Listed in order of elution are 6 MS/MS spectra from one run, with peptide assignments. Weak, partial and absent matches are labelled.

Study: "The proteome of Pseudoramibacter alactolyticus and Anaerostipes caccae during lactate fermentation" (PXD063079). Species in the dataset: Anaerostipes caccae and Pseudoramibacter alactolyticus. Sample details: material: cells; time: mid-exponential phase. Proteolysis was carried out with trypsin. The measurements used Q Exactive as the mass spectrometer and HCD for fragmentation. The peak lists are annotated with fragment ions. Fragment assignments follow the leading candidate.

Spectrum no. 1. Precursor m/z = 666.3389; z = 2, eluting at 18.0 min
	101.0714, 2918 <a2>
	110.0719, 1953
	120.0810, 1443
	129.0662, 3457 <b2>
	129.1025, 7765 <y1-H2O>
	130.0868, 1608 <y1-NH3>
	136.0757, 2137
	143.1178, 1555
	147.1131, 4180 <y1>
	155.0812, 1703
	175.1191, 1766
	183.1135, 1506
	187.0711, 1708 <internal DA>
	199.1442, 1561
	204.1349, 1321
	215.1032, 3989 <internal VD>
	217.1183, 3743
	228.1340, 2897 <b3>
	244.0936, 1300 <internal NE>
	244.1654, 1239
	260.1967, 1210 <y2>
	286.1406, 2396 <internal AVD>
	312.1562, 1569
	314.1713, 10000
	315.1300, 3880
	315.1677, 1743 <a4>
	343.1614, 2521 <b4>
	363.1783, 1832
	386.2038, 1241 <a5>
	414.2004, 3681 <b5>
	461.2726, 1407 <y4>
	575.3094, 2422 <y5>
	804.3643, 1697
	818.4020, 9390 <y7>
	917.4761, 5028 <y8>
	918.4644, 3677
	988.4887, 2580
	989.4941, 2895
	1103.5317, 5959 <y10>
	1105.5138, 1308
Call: GAVDAVNENSNIK selected as M+1
Estimated probability: 99%
Other candidates: -
Elemental formula: C54H91N17O22 | Monoisotopic mass: 1329.6525 Da

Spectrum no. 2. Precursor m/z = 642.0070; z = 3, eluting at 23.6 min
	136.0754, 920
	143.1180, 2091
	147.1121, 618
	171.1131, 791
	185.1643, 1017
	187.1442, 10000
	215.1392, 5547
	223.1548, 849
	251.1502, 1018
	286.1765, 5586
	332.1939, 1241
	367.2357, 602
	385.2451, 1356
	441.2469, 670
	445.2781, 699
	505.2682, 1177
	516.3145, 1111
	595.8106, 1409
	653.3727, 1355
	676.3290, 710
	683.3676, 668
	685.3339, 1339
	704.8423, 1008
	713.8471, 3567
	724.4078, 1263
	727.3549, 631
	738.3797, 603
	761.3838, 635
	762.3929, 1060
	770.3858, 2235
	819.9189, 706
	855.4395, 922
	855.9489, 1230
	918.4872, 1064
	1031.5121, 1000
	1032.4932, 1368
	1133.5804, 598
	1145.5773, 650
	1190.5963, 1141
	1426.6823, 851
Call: unknown

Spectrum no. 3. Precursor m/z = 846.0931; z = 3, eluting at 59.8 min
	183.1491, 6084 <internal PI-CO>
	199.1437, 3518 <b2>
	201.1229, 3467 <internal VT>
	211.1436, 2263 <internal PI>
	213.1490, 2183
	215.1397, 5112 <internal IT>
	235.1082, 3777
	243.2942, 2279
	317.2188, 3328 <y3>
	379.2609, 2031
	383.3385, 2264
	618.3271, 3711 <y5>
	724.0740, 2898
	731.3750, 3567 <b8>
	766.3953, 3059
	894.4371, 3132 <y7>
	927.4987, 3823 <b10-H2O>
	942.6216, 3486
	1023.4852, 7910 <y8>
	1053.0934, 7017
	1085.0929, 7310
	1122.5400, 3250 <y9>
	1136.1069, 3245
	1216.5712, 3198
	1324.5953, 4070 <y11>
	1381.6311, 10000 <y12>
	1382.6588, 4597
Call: VVVTGM(ox)GAITPIGN(deam)SVEEFWDGIK
Estimated probability: 90%
Other candidates: -
Elemental formula: C114H178N26O37S | Monoisotopic mass: 2535.2567 Da

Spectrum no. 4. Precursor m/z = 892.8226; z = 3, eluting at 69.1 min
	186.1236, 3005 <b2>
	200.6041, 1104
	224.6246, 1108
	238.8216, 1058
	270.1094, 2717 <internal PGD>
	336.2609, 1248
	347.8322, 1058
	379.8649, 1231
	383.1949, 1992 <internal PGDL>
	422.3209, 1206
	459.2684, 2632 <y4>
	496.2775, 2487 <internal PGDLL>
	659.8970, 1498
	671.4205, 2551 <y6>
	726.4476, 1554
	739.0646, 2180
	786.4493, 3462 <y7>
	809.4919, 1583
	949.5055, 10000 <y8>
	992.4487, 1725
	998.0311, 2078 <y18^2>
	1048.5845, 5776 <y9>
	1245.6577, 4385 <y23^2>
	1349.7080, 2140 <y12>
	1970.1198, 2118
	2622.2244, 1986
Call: GKPGDLLLFAADKDSVVYDVLGNLR selected as M+1
Estimated probability: 90%
Other candidates: -
Elemental formula: C121H195N31O37 | Monoisotopic mass: 2674.4330 Da

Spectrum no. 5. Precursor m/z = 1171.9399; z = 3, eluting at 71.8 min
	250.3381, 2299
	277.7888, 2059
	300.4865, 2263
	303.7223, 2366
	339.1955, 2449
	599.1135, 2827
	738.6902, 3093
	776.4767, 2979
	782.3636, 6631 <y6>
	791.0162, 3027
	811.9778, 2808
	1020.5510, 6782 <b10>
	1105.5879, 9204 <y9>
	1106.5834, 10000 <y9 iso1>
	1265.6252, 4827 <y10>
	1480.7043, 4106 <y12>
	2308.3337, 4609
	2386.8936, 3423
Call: GTALIHQADLPQLGNLELFSQC(cam)PLIDLDTYR selected as M+2
Estimated probability: 55%
Other candidates: -

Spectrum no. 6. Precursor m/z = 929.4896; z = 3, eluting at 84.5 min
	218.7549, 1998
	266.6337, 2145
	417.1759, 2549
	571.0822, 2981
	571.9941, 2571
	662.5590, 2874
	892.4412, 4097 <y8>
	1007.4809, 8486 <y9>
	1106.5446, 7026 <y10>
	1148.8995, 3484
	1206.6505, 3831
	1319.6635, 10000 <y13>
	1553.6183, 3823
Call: QIGLTIIGMDDPLVGGVVDAFEAEGLR selected as M+1
Estimated probability: 60%
Other candidates: -